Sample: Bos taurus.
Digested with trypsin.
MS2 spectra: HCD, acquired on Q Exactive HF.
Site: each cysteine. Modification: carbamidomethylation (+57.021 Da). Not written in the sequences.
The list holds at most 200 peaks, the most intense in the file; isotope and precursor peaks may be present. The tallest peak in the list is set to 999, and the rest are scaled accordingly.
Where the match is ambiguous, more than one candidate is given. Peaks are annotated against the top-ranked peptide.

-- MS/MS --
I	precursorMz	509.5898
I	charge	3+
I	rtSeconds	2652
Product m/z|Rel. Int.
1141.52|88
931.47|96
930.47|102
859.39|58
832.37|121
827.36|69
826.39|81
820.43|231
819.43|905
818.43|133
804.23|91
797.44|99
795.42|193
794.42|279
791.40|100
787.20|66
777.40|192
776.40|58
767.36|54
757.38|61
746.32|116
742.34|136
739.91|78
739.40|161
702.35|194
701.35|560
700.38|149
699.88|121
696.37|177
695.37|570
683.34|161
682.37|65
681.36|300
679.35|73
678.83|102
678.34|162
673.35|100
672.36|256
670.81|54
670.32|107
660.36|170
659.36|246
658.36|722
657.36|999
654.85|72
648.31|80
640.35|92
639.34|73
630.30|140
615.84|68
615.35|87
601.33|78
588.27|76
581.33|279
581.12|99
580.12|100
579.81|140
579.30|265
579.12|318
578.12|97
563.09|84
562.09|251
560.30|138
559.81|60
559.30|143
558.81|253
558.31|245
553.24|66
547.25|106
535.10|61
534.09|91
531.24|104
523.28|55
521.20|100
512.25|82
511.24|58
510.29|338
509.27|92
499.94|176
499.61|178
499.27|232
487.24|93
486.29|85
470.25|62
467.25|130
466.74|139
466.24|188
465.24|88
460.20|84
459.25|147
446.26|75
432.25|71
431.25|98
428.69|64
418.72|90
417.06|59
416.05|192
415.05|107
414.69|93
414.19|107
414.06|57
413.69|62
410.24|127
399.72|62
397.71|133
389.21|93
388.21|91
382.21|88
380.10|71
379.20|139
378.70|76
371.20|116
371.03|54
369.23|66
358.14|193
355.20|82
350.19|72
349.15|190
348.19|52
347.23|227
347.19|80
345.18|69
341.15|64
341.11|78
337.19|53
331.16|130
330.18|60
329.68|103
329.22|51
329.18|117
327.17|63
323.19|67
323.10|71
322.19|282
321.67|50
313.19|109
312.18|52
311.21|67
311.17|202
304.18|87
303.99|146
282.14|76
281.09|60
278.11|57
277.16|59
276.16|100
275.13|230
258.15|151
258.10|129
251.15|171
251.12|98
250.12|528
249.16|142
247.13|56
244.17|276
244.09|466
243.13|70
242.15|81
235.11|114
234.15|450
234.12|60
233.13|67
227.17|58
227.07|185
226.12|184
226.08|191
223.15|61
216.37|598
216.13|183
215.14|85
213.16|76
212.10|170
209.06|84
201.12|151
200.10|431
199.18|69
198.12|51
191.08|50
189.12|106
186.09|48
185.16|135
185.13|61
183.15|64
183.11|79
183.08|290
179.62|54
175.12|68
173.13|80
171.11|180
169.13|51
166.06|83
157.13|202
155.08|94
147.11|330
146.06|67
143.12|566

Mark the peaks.
y1+ +K 147.11; y2+ +S 234.15; y3+ +I 347.23; y5+ +AY 581.33; y6+ +N 695.37; y6++ 348.19; y10+ 1141.52; y12++ +SK 678.83; b2+ +GL 171.11; b3+ +S 258.15; b6+ +KED 630.30; b7+ +A 701.35; y2-H2O+ 216.13; y6-NH3+ 678.34; y12-NH3++ 670.32; b7-H2O+ 683.34; a2+ 143.12; a7+ 673.35; internal-SKE-H2O 327.17; internal-SKE 345.18; internal-NAY 349.15; internal-SKED 460.20; y6-NH3+ iso1 679.35; y6+ iso1 696.37; b7+ iso1 702.35

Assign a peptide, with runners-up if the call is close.
* GLSKEDAMNAYISK: 99%

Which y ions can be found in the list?
y1, y2, y3, y5, y6, y10 and y12.

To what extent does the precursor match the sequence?
Since the calculated m/z is 509.5888, the error works out to +1.9 ppm.